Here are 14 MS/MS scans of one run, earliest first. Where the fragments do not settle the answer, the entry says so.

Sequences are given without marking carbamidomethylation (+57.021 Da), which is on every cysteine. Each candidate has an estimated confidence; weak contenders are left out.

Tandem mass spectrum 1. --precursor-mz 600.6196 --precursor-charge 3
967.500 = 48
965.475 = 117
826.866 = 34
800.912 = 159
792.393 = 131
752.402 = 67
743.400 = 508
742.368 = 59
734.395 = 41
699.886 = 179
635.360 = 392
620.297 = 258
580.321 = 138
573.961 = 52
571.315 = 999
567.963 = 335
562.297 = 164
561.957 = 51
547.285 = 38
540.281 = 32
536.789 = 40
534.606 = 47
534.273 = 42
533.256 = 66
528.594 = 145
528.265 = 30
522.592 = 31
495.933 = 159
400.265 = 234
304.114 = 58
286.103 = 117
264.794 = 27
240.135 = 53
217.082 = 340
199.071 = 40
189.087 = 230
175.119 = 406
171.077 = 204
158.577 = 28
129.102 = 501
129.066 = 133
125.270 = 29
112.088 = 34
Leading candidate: TDSEKPFRGSQS(ph)PKR
Confidence in the match: 85%
Alternatives: TDSEKPFRGS(ph)QSPKR, probability 10%
Assignments under the best match: 571.315 (y(10)-H3PO4^2) | 743.400 (y(13)-H3PO4^2) | 175.119 (y(1)) | 635.360 (y(11)-H3PO4^2) | 217.082 (b(2)) | 567.963 (prec-H3PO4^3) | 620.297 (y(10)^2) | 400.265 (y(3)) | 189.087 (a(2)) | 699.886 (y(12)-H3PO4^2) | 800.912 (y(14)-H3PO4^2) | 528.594 (y(13)^3) | 792.393 (y(13)^2) | 286.103 (b(3)-H2O) | 304.114 (b(3)) | 199.071 (b(2)-H2O) | 112.088 (imm. R-NH3)

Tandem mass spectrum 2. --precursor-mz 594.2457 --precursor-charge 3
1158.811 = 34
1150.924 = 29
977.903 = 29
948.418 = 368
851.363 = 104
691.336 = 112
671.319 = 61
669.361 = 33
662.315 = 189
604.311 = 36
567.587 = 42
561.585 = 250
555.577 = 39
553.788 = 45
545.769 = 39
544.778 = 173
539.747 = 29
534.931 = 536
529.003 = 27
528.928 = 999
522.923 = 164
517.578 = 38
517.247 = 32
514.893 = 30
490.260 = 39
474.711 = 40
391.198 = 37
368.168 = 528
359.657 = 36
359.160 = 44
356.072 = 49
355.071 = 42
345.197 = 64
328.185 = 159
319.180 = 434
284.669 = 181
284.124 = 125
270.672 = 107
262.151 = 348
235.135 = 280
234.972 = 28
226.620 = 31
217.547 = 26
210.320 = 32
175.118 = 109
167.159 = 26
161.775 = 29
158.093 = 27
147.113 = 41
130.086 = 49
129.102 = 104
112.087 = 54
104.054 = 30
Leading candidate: RSRS(ph)VS(ph)PCSNVESR
Confidence in the match: 65%
Alternatives: RS(ph)RSVS(ph)PCSNVESR, probability 30%
Assignments under the best match: 368.168 (b(6)-H3PO4^2) | 948.418 (y(8)) | 262.151 (y(2)) | 235.135 (b(4)-H3PO4^2) | 561.585 (prec-H3PO4^3) | 284.669 (b(5)-H3PO4^2) | 284.124 (b(4)^2) | 691.336 (y(6)) | 175.118 (y(1)) | 851.363 (y(7)) | 112.087 (imm. R-NH3) | 474.711 (y(8)^2) | 490.260 (y(4)) | 391.198 (y(3)) | 604.311 (y(5)) | 158.093 (y(1)-NH3)

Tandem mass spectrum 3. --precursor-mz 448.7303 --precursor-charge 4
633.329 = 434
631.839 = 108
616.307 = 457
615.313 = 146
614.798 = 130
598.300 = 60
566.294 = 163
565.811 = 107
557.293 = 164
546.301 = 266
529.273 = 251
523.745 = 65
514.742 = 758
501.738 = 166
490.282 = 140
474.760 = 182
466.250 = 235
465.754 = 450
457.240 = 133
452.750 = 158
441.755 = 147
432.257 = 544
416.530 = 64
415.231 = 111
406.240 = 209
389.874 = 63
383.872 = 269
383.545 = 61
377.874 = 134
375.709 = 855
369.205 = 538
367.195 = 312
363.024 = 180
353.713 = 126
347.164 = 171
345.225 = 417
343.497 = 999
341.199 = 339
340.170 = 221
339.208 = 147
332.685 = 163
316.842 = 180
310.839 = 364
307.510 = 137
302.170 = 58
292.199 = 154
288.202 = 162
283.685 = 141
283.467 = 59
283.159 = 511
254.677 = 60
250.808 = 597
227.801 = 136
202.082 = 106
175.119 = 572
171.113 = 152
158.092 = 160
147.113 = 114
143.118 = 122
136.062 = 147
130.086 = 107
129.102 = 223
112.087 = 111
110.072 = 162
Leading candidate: RRPRDS(ph)PTLSNSGIR
Confidence in the match: 98%
Assignments: 375.709 (b(6)-H3PO4^2) | 514.742 (b(8)-H2O^2) | 175.119 (y(1)) | 432.257 (y(4)) | 616.307 (y(6)-NH3) | 633.329 (y(6)) | 345.225 (y(3)) | 341.199 (b(5)^2) | 546.301 (y(5)) | 529.273 (y(5)-NH3) | 474.760 (b(8)-H3PO4^2) | 332.685 (b(5)-NH3^2) | 288.202 (y(2)) | 158.092 (y(1)-NH3) | 171.113 (int. GI) | 615.313 (y(6)-H2O) | 283.685 (b(4)^2) | 227.801 (b(5)^3) | 614.798 (b(10)-H2O^2) | 143.118 (int. GI-CO) | 112.087 (imm. R-NH3) | 415.231 (y(4)-NH3) | 631.839 (b(11)-H3PO4^2) | 202.082 (int. SN) | 523.745 (b(8)^2) | 283.467 (b(6)^3) | 302.170 (int. TLS)

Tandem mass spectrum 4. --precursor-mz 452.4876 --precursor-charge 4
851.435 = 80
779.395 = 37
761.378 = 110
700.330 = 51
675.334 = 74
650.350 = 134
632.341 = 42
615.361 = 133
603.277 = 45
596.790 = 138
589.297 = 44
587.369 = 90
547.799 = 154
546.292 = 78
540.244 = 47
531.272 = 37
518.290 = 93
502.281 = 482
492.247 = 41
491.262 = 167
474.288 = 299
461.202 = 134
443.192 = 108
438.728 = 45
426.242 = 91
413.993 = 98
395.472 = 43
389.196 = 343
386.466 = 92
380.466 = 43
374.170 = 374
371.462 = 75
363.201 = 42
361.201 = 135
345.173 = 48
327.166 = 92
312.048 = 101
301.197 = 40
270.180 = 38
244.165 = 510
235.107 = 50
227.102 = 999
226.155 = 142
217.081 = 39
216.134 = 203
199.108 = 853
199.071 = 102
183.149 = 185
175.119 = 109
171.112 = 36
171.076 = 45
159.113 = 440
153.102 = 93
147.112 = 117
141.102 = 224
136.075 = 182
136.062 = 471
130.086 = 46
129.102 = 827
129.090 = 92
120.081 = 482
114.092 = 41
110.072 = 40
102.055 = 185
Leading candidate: RTMLLLSRS(ph)PEAQPK
Confidence in the match: 75%
Alternatives: RTMLLLS(ph)RSPEAQPK, probability 10%
Assignments under the best match: 129.102 (y(1)-H2O) | 244.165 (y(2)) | 502.281 (b(4)) | 389.196 (b(3)) | 474.288 (a(4)) | 102.055 (imm. E) | 491.262 (y(9)-H3PO4^2) | 547.799 (y(10)-H3PO4^2) | 226.155 (y(2)-H2O) | 596.790 (y(10)^2) | 361.201 (a(3)) | 615.361 (b(5)) | 147.112 (y(1)) | 426.242 (y(4)-NH3) | 587.369 (a(5)) | 540.244 (y(9)^2) | 130.086 (y(1)-NH3)

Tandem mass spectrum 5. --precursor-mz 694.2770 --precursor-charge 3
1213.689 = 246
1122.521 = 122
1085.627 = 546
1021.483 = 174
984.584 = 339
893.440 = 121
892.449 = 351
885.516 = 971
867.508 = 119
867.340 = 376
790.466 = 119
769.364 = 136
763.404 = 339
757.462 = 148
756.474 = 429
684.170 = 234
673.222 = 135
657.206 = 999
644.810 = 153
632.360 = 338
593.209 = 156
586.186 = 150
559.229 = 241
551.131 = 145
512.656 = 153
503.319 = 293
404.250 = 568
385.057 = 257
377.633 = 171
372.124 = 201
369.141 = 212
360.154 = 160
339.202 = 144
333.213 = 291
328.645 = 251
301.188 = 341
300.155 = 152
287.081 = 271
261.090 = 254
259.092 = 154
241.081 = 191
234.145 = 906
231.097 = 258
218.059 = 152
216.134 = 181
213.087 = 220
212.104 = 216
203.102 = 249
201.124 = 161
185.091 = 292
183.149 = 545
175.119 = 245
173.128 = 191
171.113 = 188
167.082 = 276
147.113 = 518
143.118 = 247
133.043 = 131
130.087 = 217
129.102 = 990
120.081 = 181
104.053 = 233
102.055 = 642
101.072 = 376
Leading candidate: CGS(ph)PSDSSTTEEMEVAVSK
Confidence in the match: 98%
Assignments: 129.102 (y(1)-H2O) | 234.145 (y(2)) | 102.055 (imm. E) | 404.250 (y(4)) | 147.113 (y(1)) | 892.449 (y(8)) | 763.404 (y(7)) | 632.360 (y(6)) | 503.319 (y(5)) | 333.213 (y(3)) | 287.081 (b(3)-H3PO4) | 385.057 (b(3)) | 684.170 (b(6)) | 104.053 (imm. M) | 130.087 (y(1)-NH3) | 216.134 (y(2)-H2O) | 1021.483 (y(9)) | 218.059 (b(2)) | 300.155 (int. EVA) | 586.186 (b(6)-H3PO4) | 551.131 (b(5)-H2O) | 673.222 (b(7)-H3PO4) | 133.043 (a(1))

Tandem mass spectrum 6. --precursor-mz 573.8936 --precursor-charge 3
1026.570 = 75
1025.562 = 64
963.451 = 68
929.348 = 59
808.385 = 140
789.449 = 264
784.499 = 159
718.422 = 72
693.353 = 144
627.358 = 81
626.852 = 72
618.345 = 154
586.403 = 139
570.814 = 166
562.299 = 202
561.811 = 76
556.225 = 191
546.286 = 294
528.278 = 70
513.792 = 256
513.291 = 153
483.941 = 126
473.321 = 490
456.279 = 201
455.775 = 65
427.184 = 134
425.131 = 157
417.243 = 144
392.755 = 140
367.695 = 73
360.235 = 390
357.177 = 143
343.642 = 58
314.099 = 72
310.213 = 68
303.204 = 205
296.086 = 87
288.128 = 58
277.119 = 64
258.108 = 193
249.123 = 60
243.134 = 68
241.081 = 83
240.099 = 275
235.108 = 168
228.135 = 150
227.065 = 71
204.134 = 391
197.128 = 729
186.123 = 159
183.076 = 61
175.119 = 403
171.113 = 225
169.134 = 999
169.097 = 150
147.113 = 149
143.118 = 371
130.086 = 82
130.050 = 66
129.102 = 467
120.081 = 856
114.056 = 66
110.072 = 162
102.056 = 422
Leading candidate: IES(ph)DEEEDFENVGK
Confidence in the match: 99%
Assignments: 120.081 (imm. F) | 129.102 (y(1)-H2O) | 102.056 (imm. E) | 204.134 (y(2)) | 546.286 (y(5)) | 303.204 (y(3)) | 556.225 (b(5)-H3PO4) | 186.123 (y(2)-H2O) | 147.113 (y(1)) | 417.243 (y(4)) | 693.353 (y(6)) | 808.385 (y(7)) | 427.184 (b(4)-H3PO4) | 130.086 (y(1)-NH3) | 528.278 (y(5)-H2O) | 243.134 (b(2)) | 929.348 (b(8)-H3PO4)

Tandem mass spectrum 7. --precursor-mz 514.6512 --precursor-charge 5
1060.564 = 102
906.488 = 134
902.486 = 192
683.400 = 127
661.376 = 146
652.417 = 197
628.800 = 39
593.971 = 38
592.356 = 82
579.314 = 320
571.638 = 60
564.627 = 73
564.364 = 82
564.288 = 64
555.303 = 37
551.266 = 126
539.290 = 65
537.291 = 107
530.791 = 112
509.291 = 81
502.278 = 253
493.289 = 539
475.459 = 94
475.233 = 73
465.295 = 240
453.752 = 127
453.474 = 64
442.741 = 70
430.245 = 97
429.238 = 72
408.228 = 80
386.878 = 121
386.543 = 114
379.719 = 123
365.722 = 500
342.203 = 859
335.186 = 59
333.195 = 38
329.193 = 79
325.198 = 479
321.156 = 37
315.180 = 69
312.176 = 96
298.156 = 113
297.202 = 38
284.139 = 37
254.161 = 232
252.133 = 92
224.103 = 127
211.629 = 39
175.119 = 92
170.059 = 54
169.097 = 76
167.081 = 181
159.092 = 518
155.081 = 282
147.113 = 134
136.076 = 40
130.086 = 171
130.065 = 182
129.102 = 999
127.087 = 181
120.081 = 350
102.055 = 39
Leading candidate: RPAPAVS(ph)PGSWKPGPPGS(ph)PRPWK
Confidence in the match: 99%
Assignments: 129.102 (y(1)-H2O) | 342.203 (y(5)^2) | 493.289 (b(5)) | 159.092 (imm. W) | 325.198 (b(3)) | 579.314 (y(11)-H3PO4^2) | 155.081 (int. PG) | 502.278 (y(9)-H3PO4^2) | 465.295 (a(5)) | 254.161 (b(2)) | 902.486 (b(10)-H3PO4) | 127.087 (int. PG-CO) | 130.086 (y(1)-NH3) | 661.376 (b(7)-H3PO4) | 906.488 (y(8)-H3PO4) | 147.113 (y(1)) | 683.400 (y(5)) | 453.752 (y(8)-H3PO4^2) | 551.266 (y(9)^2) | 379.719 (b(8)-H3PO4^2) | 530.791 (y(10)-H3PO4^2) | 537.291 (int. PRPW) | 1060.564 (y(10)-H3PO4) | 430.245 (y(3)) | 252.133 (int. PGP) | 564.364 (a(6)) | 592.356 (b(6)) | 408.228 (b(9)-H3PO4^2) | 169.097 (int. PA) | 315.180 (y(2)-H2O) | 211.629 (b(4)^2) | 333.195 (y(2)) | 297.202 (a(3)) | 284.139 (y(6)^3)

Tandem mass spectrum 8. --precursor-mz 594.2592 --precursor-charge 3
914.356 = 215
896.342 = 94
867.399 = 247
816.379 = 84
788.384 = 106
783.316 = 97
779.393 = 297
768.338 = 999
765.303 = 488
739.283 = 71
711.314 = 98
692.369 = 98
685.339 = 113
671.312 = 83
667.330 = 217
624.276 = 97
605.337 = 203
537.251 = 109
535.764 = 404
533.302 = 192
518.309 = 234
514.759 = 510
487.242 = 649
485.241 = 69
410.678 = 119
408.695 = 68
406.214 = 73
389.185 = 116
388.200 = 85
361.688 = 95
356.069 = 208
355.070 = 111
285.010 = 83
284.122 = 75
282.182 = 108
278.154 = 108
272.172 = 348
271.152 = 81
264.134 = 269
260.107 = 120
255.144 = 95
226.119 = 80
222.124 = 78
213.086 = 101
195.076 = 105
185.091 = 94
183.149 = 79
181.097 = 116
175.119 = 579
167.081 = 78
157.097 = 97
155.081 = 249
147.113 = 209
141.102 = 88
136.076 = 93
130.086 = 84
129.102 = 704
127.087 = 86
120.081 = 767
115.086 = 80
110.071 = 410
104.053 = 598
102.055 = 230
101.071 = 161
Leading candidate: NRS(ph)FPTMVGSSMQMK
Confidence in the match: 99%
Assignments: 768.338 (y(7)) | 120.081 (imm. F) | 129.102 (y(1)-H2O) | 487.242 (b(4)-H3PO4) | 104.053 (imm. M) | 765.303 (b(6)-H2O) | 867.399 (y(8)) | 914.356 (b(7)) | 147.113 (y(1)) | 101.071 (imm. Q) | 260.107 (int. MQ) | 389.185 (y(3)-NH3) | 685.339 (b(6)-H3PO4) | 537.251 (y(4)) | 278.154 (y(2)) | 711.314 (y(6)) | 783.316 (b(6)) | 624.276 (y(5)) | 157.097 (int. VG) | 896.342 (b(7)-H2O) | 388.200 (y(3)-H2O) | 816.379 (b(7)-H3PO4) | 130.086 (y(1)-NH3) | 271.152 (b(2)) | 406.214 (y(3)) | 408.695 (b(7)-H3PO4^2)

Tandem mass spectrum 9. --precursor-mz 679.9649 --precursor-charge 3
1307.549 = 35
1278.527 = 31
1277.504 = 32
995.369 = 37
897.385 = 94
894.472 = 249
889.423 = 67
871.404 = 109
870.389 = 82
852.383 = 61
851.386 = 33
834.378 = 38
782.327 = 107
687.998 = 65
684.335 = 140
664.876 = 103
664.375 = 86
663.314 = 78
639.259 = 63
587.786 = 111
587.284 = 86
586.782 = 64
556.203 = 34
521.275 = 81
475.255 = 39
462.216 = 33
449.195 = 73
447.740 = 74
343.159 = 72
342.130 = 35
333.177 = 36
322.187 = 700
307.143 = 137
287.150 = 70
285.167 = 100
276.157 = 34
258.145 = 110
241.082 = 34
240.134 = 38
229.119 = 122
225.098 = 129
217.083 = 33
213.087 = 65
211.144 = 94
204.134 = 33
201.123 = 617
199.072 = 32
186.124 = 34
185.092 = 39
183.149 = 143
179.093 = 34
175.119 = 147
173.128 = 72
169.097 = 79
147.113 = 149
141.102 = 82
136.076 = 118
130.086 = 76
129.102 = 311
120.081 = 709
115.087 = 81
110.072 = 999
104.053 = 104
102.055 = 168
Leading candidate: RQPSM(ox)S(ph)ETMPLYTLCK
Confidence in the match: 55%
Alternatives: RQPS(ph)M(ox)SETMPLYTLCK, probability 25%; RQPSM(ox)SET(ph)MPLYTLCK, probability 10%
Assignments under the best match: 129.102 (y(1)-H2O) | 894.472 (y(7)) | 102.055 (imm. E) | 147.113 (y(1)) | 684.335 (y(5)) | 307.143 (y(2)) | 136.076 (imm. Y) | 104.053 (imm. M) | 285.167 (b(2)) | 521.275 (y(4)) | 130.086 (y(1)-NH3) | 447.740 (y(7)^2) | 343.159 (b(6)-H3PO4^2) | 995.369 (b(8)-H2O)

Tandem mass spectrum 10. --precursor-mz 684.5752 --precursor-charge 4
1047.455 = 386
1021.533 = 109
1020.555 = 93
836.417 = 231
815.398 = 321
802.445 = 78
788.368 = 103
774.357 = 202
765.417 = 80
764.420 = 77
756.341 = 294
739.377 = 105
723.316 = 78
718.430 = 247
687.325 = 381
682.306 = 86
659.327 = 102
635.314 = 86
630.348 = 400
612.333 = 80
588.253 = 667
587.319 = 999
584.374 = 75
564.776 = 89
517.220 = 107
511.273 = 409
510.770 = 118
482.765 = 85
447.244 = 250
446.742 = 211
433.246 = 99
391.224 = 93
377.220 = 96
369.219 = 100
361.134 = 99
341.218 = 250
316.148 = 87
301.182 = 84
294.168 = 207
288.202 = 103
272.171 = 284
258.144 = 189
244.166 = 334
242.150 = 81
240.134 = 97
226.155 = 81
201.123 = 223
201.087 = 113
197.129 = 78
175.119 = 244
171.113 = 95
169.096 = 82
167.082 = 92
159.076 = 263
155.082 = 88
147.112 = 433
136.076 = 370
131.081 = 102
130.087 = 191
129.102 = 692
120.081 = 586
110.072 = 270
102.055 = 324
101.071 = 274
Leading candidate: CREAAVSASDILQESAIHS(ph)PGTVEK
Confidence in the match: 85%
Alternatives: another sequence or form, probability 15%
Assignments: 129.102 (y(1)-H2O) | 588.253 (b(5)) | 147.112 (y(1)) | 630.348 (y(6)) | 1047.455 (b(10)) | 687.325 (b(6)) | 102.055 (imm. E) | 756.341 (b(7)-H2O) | 101.071 (imm. Q) | 110.072 (imm. H) | 836.417 (y(8)-H3PO4) | 774.357 (b(7)) | 130.087 (y(1)-NH3) | 258.144 (y(2)-H2O) | 510.770 (y(10)-H3PO4^2) | 517.220 (b(4)) | 739.377 (y(14)-H3PO4^2) | 788.368 (y(14)^2) | 659.327 (a(6)) | 361.134 (int. SASD) | 1020.555 (y(10)-H3PO4) | 316.148 (int. SDI) | 242.150 (int. AAV) | 612.333 (y(6)-H2O) | 723.316 (y(13)-NH3^2)

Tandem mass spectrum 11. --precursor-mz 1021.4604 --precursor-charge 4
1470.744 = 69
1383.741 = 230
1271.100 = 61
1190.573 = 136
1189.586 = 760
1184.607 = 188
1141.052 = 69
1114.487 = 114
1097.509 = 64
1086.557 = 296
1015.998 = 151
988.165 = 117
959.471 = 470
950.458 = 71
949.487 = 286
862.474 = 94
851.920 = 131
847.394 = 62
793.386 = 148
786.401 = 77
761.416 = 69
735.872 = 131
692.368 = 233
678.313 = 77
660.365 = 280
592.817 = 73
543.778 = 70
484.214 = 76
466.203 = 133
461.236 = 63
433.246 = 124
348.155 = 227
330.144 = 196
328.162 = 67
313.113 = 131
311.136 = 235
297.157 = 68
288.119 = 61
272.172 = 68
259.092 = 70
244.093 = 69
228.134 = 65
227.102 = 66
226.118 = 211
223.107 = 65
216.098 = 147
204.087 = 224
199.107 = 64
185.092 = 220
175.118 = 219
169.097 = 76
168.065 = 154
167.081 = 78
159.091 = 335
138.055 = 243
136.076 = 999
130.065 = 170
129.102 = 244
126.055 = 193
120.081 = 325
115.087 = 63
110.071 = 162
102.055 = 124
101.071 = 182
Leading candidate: QAQSS(ph)PPWSYDQSYPSYLSQMTSPSIHSTTPLSSTR
Confidence in the match: 70%
Alternatives: QAQS(ph)SPPWSYDQSYPSYLSQMTSPSIHSTTPLSSTR, probability 10%; QAQSSPPWS(ph)YDQSYPSYLSQMTSPSIHSTTPLSSTR, probability 10%
Assignments under the best match: 136.076 (imm. Y) | 1189.586 (y(22)^2) | 959.471 (y(18)^2) | 159.091 (imm. W) | 1086.557 (y(10)) | 949.487 (y(9)) | 660.365 (y(6)) | 311.136 (b(3)-NH3) | 692.368 (y(13)^2) | 1383.741 (y(13)) | 348.155 (int. SYP) | 185.092 (int. PS) | 175.118 (y(1)) | 330.144 (int. SYP-H2O) | 101.071 (a(1)) | 110.071 (imm. H) | 1015.998 (y(19)^2) | 793.386 (y(22)^3) | 216.098 (int. QS) | 735.872 (y(14)^2) | 851.920 (y(16)^2) | 1114.487 (b(10)-H3PO4) | 862.474 (y(8)) | 167.081 (int. PS-H2O) | 786.401 (y(15)^2) | 678.313 (b(7)-H3PO4) | 484.214 (b(5)-H3PO4) | 950.458 (y(18)-H2O^2) | 543.778 (y(10)^2) | 1470.744 (y(14)) | 1141.052 (y(21)^2) | 761.416 (y(7)) | 244.093 (int. DQ) | 328.162 (b(3)) | 199.107 (int. TP) | 461.236 (int. PSYL) | 1271.100 (y(23)^2)

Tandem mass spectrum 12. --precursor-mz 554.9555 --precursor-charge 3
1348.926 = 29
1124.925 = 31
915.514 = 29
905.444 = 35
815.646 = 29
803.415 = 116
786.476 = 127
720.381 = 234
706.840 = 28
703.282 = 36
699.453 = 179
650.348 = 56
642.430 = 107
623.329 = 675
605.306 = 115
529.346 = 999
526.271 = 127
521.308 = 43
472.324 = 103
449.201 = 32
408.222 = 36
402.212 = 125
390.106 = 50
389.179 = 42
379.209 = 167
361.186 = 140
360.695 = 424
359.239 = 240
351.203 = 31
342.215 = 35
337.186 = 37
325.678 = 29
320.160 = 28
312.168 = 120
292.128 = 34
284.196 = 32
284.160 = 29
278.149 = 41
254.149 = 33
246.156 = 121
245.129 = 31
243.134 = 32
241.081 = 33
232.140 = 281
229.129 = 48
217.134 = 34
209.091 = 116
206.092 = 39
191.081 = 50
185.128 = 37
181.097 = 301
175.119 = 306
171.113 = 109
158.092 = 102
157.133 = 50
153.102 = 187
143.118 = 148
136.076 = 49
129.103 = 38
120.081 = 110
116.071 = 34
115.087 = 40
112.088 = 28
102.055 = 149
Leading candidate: ALS(ph)PGLEESGLGLLAR
Confidence in the match: 99%
Assignments: 529.346 (y(5)) | 175.119 (y(1)) | 359.239 (y(3)) | 699.453 (y(7)) | 102.055 (imm. E) | 786.476 (y(8)) | 246.156 (y(2)) | 642.430 (y(6)) | 472.324 (y(4)) | 158.092 (y(1)-NH3) | 650.348 (b(7)-H3PO4) | 157.133 (a(2)) | 229.129 (y(2)-NH3) | 521.308 (b(6)-H3PO4) | 185.128 (b(2)) | 408.222 (b(5)-H3PO4) | 342.215 (y(3)-NH3) | 254.149 (b(3)-H3PO4) | 284.196 (int. LGL) | 351.203 (b(4)-H3PO4) | 112.088 (imm. R-NH3)

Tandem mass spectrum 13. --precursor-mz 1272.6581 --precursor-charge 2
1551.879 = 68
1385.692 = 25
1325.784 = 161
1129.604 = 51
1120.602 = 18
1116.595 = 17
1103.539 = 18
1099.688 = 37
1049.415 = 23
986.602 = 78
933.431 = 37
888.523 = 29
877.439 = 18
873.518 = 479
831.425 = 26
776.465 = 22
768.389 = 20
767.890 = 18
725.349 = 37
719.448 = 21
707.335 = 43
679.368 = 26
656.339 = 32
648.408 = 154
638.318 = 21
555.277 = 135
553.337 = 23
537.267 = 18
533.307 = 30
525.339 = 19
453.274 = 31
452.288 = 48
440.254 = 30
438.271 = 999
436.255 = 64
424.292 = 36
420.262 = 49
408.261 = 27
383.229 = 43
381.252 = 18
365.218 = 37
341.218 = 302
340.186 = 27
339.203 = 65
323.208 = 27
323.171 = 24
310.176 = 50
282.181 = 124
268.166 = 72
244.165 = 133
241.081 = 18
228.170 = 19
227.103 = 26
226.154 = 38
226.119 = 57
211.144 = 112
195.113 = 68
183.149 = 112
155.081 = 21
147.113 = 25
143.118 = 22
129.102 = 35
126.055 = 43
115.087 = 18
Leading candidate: GIPLATGDTS(ph)PEPELLPGAPLPPPK
Confidence in the match: 80%
Alternatives: GIPLATGDT(ph)SPEPELLPGAPLPPPK, probability 15%
Assignments under the best match: 438.271 (y(4)) | 873.518 (y(9)) | 341.218 (y(3)) | 1325.784 (y(13)) | 648.408 (y(6)) | 555.277 (int. PLATGD) | 244.165 (y(2)) | 282.181 (int. PLA) | 183.149 (int. IP-CO) | 211.144 (int. IP) | 986.602 (y(10)) | 268.166 (b(3)) | 1551.879 (y(15)) | 195.113 (int. PP) | 339.203 (int. LPGA) | 436.255 (int. PGAPL) | 226.119 (int. PGA) | 420.262 (y(4)-H2O) | 452.288 (b(5)) | 383.229 (int. PLAT) | 226.154 (y(2)-H2O) | 1099.688 (y(11)) | 424.292 (a(5)) | 129.102 (y(1)-H2O) | 453.274 (int. PELL) | 440.254 (int. PLATG) | 533.307 (int. PGAPLP) | 340.186 (int. PEL) | 323.208 (y(3)-H2O) | 679.368 (int. PEPELL) | 227.103 (int. PE) | 147.113 (y(1)) | 323.171 (int. PGAP) | 553.337 (b(6)) | 143.118 (a(2)) | 776.465 (y(8)) | 719.448 (y(7)) | 155.081 (int. PG) | 525.339 (a(6)) | 381.252 (b(4))

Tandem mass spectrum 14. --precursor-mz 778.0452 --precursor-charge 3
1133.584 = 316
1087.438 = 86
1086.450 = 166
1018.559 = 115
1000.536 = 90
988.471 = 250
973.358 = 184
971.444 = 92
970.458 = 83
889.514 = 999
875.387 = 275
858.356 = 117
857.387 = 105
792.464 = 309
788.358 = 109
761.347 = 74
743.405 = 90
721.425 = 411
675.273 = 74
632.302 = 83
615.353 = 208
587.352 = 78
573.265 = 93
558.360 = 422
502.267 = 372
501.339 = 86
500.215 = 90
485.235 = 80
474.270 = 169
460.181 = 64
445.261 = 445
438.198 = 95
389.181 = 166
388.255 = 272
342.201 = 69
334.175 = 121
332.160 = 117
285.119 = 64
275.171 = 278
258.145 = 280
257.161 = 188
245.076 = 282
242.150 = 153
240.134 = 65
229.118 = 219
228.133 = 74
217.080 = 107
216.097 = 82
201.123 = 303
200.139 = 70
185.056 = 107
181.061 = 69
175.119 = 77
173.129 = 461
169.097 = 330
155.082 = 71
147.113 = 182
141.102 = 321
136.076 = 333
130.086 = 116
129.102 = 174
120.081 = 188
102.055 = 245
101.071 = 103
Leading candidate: SLSQS(ph)FENLLDEPAYGLIQK
Confidence in the match: 60%
Alternatives: SLS(ph)QSFENLLDEPAYGLIQK, probability 35%
Assignments under the best match: 889.514 (y(8)) | 173.129 (a(2)) | 445.261 (y(8)^2) | 558.360 (y(5)) | 721.425 (y(6)) | 502.267 (int. PAYGL) | 136.076 (imm. Y) | 169.097 (int. PA) | 141.102 (int. PA-CO) | 1133.584 (y(10)) | 792.464 (y(7)) | 201.123 (b(2)) | 245.076 (int. DE) | 258.145 (y(2)-NH3) | 275.171 (y(2)) | 875.387 (b(8)-H3PO4) | 388.255 (y(3)) | 988.471 (b(9)-H3PO4) | 102.055 (imm. E) | 229.118 (int. LD) | 615.353 (int. PAYGLI) | 120.081 (imm. F) | 257.161 (y(2)-H2O) | 973.358 (b(8)) | 147.113 (y(1)) | 129.102 (y(1)-H2O) | 1086.450 (b(9)) | 389.181 (int. PAYG) | 242.150 (int. IQ) | 334.175 (int. YGL) | 332.160 (int. PAY) | 130.086 (y(1)-NH3) | 1018.559 (y(9)) | 217.080 (int. DE-CO) | 101.071 (imm. Q) | 501.339 (y(4)) | 632.302 (b(6)-H3PO4) | 216.097 (int. SQ) | 485.235 (b(5)-H3PO4) | 761.347 (b(7)-H3PO4) | 228.133 (int. NL) | 200.139 (int. NL-CO) | 342.201 (int. LLD)

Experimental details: Species of origin: Homo sapiens. Sample details: health: multiple myeloma; strain: AMO-1; extract: phosphopeptide enrichment (Fe3+-IMAC). Digestion: trypsin. Instrument used: Q Exactive Plus. Fragmentation used: HCD.